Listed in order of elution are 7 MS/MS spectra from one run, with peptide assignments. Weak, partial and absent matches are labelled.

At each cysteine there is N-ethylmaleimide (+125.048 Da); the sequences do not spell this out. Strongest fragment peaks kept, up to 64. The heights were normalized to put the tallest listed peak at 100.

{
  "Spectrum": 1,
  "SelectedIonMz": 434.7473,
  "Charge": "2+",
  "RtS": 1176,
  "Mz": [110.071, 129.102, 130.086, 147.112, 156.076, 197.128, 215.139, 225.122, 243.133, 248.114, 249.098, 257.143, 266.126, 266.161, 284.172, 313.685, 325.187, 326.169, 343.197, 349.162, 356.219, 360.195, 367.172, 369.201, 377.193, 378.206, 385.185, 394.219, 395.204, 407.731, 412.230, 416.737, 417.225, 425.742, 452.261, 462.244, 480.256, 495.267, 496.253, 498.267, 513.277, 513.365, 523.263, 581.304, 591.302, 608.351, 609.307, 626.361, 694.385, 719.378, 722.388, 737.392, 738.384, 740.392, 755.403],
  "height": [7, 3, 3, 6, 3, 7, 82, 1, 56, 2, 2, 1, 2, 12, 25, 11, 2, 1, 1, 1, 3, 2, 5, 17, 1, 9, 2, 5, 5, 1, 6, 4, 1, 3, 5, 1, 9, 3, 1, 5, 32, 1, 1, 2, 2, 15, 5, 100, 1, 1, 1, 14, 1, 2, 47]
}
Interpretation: LELTQHK [secure, 99%]
Monoisotopic mass: 867.4814 Da; Precursor error: -1.6 ppm; Observed mass: 867.480 Da
Ions assigned: 147.112 = y1+ | 284.172 = y2+ | 412.230 = y3+ | 513.277 = y4+ | 257.143 = y4++ | 626.361 = y5+ | 313.685 = y5++ | 755.403 = y6+ | 378.206 = y6++ | 243.133 = b2+ | 356.219 = b3+ | 722.388 = b6+ | 129.102 = y1-H2O+ | 130.086 = y1-NH3+ | 266.161 = y2-H2O+ | 394.219 = y3-H2O+ | 395.204 = y3-NH3+ | 495.267 = y4-H2O+ | 496.253 = y4-NH3+ | 608.351 = y5-H2O+ | 737.392 = y6-H2O+ | 738.384 = y6-NH3+ | 369.201 = y6-H2O++ | 225.122 = b2-H2O+ | 215.139 = a2+ | 694.385 = a6+ | 425.742 = precursor-H2O++ | 266.126 = internal QH | 325.187 = internal LTQ-H2O | 343.197 = internal LTQ | 349.162 = internal TQH-H2O | 367.172 = internal TQH | 480.256 = internal LTQH | 110.071 = imm H

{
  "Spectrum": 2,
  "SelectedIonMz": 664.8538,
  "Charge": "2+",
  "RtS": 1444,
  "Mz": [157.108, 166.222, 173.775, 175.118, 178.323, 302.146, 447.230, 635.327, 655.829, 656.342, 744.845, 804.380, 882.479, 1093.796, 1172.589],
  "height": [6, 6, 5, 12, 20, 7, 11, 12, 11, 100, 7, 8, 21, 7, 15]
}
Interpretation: RGANQILEQSGR [probable, 90%]
Monoisotopic mass: 1327.6957 Da; Precursor error: -2.0 ppm; Observed mass: 1327.693 Da
Ions assigned: 175.118 = y1+ | 447.230 = y4+ | 1172.589 = y11+ | 882.479 = b8+ | 157.108 = y1-H2O+ | 302.146 = y3-NH3+ | 656.342 = precursor-NH3++

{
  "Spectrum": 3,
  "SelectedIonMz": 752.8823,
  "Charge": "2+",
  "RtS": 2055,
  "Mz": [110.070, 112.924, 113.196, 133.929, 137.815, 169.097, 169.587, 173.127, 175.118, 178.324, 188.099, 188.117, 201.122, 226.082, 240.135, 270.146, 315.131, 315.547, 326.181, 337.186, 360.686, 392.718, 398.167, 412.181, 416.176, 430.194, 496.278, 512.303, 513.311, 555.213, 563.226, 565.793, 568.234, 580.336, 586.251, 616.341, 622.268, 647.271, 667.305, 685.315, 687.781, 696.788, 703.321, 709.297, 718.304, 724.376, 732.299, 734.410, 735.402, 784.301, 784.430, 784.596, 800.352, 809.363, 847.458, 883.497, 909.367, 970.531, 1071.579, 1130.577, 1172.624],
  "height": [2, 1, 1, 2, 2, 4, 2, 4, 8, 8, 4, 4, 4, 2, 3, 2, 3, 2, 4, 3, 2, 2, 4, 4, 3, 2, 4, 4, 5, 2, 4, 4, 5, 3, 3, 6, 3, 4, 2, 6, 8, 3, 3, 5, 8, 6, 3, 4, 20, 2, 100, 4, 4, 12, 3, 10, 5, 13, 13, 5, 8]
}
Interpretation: SSSATTSVPAPSASVR [probable, 90%]
Monoisotopic mass: 1503.7529 Da; Precursor error: -1.9 ppm; Observed mass: 1503.750 Da
Ions assigned: 175.118 = y1+ | 616.341 = y6+ | 784.430 = y8+ | 392.718 = y8++ | 883.497 = y9+ | 970.531 = y10+ | 1071.579 = y11+ | 1172.624 = y12+ | 622.268 = b7+ | 315.131 = b4-H2O+ | 416.176 = b5-H2O+ | 703.321 = b8-H2O+ | 169.097 = internal PA

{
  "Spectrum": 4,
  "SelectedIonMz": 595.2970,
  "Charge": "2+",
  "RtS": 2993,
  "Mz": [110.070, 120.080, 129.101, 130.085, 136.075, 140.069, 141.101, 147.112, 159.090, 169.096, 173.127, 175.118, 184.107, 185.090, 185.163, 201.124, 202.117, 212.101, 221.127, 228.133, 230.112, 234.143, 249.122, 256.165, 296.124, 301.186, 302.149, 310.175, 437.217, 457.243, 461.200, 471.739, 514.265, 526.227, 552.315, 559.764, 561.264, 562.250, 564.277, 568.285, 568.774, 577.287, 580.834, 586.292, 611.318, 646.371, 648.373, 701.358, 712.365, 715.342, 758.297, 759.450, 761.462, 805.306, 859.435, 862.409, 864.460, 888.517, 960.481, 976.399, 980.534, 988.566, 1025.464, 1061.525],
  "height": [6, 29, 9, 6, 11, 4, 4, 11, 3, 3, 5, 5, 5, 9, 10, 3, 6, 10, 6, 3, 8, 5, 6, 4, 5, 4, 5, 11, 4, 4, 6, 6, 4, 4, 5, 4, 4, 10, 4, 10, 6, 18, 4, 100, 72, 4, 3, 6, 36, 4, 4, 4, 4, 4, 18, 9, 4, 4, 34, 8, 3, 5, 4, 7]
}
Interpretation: QTTFTPGFYK [secure, 99%]
Monoisotopic mass: 1188.5815 Da; Precursor error: -1.7 ppm; Observed mass: 1188.579 Da
Ions assigned: 147.112 = y1+ | 310.175 = y2+ | 457.243 = y3+ | 514.265 = y4+ | 611.318 = y5+ | 712.365 = y6+ | 859.435 = y7+ | 960.481 = y8+ | 1061.525 = y9+ | 230.112 = b2+ | 129.101 = y1-H2O+ | 130.085 = y1-NH3+ | 471.739 = y8-H2O++ | 212.101 = b2-H2O+ | 461.200 = b4-NH3+ | 561.264 = b5-H2O+ | 562.250 = b5-NH3+ | 715.342 = b7-H2O+ | 862.409 = b8-H2O+ | 1025.464 = b9-H2O+ | 202.117 = a2+ | 586.292 = precursor-H2O++ | 221.127 = internal TF-CO | 249.122 = internal TF | 302.149 = internal PGF | 120.080 = imm F | 136.075 = imm Y

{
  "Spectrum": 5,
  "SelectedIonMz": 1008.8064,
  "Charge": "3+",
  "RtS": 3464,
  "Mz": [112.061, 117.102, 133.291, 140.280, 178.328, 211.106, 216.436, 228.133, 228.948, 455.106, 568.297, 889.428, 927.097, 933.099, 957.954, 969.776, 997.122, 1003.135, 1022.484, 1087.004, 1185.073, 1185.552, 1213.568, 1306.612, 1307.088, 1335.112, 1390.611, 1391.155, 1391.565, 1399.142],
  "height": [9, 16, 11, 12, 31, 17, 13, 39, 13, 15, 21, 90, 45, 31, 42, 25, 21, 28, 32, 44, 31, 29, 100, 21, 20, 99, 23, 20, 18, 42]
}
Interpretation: VQQGGEGPVEEHPGMELDRELEYGVGGR [probable, 90%]
Monoisotopic mass: 3023.4043 Da; Precursor error: -2.3 ppm; Observed mass: 3023.397 Da
Ions assigned: 568.297 = y10++ | 889.428 = y16++ | 957.954 = y17++ | 1022.484 = y18++ | 1087.004 = y19++ | 1185.073 = y21++ | 1213.568 = y22++ | 1306.612 = y24++ | 1335.112 = y25++ | 1399.142 = y26++ | 933.099 = y26+++ | 228.133 = b2+ | 1390.611 = y26-NH3++ | 211.106 = b2-NH3+ | 1003.135 = precursor-NH3+++

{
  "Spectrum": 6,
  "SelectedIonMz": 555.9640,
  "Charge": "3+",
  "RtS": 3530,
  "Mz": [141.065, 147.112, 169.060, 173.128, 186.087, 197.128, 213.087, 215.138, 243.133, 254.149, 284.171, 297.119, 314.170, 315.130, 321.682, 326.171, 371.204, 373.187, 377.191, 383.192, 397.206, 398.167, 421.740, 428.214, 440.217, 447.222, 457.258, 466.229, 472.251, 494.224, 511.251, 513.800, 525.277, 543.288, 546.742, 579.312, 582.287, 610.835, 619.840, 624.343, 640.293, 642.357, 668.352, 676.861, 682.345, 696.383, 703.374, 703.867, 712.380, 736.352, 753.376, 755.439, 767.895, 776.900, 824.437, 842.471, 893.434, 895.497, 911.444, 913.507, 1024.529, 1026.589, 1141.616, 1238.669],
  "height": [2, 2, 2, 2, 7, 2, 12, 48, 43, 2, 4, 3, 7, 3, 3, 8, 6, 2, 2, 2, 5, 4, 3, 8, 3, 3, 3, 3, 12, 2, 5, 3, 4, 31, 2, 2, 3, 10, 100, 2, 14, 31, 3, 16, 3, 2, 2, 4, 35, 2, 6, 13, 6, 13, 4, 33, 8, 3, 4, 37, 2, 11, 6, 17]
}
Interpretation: LEANPDIASLVATSHK [secure, 99%]
Monoisotopic mass: 1664.8733 Da; Precursor error: -1.9 ppm; Observed mass: 1664.870 Da
Ions assigned: 147.112 = y1+ | 284.171 = y2+ | 371.204 = y3+ | 472.251 = y4+ | 543.288 = y5+ | 642.357 = y6+ | 321.682 = y6++ | 755.439 = y7+ | 842.471 = y8+ | 421.740 = y8++ | 913.507 = y9+ | 457.258 = y9++ | 1026.589 = y10+ | 513.800 = y10++ | 1141.616 = y11+ | 1238.669 = y12+ | 619.840 = y12++ | 676.861 = y13++ | 712.380 = y14++ | 776.900 = y15++ | 243.133 = b2+ | 314.170 = b3+ | 428.214 = b4+ | 640.293 = b6+ | 753.376 = b7+ | 911.444 = b9+ | 1024.529 = b10+ | 624.343 = y6-H2O+ | 895.497 = y9-H2O+ | 610.835 = y12-H2O++ | 668.352 = y13-NH3++ | 703.374 = y14-H2O++ | 703.867 = y14-NH3++ | 767.895 = y15-H2O++ | 736.352 = b7-NH3+ | 893.434 = b9-H2O+ | 215.138 = a2+ | 186.087 = internal AN | 213.087 = internal PD | 297.119 = internal EAN-H2O | 315.130 = internal EAN | 326.171 = internal PDI | 397.206 = internal PDIA | 398.167 = internal ANPD | 440.217 = internal NPDI

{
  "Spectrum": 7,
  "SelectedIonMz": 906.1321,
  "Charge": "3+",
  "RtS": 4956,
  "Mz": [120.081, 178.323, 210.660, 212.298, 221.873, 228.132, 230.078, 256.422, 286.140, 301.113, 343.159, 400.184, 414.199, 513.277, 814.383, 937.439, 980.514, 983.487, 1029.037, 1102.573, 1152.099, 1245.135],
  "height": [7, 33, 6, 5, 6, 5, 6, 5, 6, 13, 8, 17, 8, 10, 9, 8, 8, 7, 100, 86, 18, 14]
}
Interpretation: INDAVFPACQGGPHNNTIAAVAVALK [uncertain, 60%]; something else [uncertain, 40%]
Observed mass: 2715.374 Da
Ions assigned: 980.514 = y19++ | 1029.037 = y20++ | 1102.573 = y21++ | 1152.099 = y22++ | 1245.135 = y24++ | 228.132 = b2+ | 343.159 = b3+ | 414.199 = b4+ | 230.078 = internal ND | 286.140 = internal DAV | 301.113 = internal NDA | 400.184 = internal NDAV | 120.081 = imm F

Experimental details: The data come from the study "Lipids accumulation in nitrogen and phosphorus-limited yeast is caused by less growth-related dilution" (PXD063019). Species in the dataset: Yarrowia lipolytica and Rhodotorula toruloides. Recorded for this sample: strain: IFO0880; material: cells; method: label-free data-dependent acquisition, Orbitrap Fusion Lumos. Digested with trypsin. Fragmentation = HCD.